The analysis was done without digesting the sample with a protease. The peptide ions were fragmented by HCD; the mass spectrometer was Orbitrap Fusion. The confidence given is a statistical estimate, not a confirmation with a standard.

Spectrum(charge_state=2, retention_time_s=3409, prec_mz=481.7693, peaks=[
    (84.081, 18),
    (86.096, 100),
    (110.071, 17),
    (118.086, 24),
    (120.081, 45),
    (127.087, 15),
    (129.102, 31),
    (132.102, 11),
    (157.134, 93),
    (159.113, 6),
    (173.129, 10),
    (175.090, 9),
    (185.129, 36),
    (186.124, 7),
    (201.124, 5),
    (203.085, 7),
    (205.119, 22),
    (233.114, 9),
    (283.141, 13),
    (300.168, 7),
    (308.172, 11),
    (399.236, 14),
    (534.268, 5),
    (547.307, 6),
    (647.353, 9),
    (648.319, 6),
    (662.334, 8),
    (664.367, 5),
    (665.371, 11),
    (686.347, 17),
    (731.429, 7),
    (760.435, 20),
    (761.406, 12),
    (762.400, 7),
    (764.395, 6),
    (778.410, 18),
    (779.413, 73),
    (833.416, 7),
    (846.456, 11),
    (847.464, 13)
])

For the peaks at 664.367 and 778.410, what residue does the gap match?
A residue mass of 114.043, that of asparagine (N), matches the observed gap of 114.043.

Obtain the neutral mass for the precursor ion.
961.524 Da. Working: subtract the proton mass 1.00728 from the m/z, then multiply by 2.

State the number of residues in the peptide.
Length: 9 residues.

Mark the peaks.
118.09 y1; 233.11 y2; 664.37 y6; 778.41 y7; 185.13 b2; 157.13 a2; 186.12 internal GK; 300.17 internal NGK; 399.24 internal NGKV; 84.08 immonium K-NH3; 86.10 immonium L/I; 120.08 immonium F

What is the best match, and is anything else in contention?
AINGKVFDV (confident, 99%)

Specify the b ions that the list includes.
b2.

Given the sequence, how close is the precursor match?
m/z (calc) = 481.7689; error = +0.8 ppm.

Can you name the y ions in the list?
y1, y2, y6 and y7.